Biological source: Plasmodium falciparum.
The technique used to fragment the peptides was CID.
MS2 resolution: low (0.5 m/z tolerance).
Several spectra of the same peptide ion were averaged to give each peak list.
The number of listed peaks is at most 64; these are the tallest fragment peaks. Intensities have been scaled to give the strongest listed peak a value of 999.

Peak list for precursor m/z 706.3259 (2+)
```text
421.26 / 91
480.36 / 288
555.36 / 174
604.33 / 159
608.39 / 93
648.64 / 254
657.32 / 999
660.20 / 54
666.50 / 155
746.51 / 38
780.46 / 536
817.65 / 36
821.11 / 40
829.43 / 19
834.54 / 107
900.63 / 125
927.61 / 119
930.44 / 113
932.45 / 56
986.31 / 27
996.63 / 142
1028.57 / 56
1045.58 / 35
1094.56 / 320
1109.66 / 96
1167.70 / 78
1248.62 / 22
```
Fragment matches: y4 480.36; y5 666.50; y6 780.46; y7 927.61; y8 1094.56; b6 746.51; b7 932.45; b8 1045.58; y8-H3PO4 996.63; y9-H3PO4 1109.66; y9-H3PO4++ 555.36; b7-H3PO4 834.54; b8-NH3 1028.57; b10-H3PO4 1167.70; b10-NH3 1248.62; y9++ or a5 604.33; precursor-H3PO4++ 657.32
Ranking:
1. GFLS[Phospho]FNWIGYK, 99%
Modifications: phosphorylation on S4
Formula: C67H91N14O18P
Theoretical neutral mass: 1410.6373 Da
Share of listed intensity explained: 80%
Organism: Plasmodium falciparum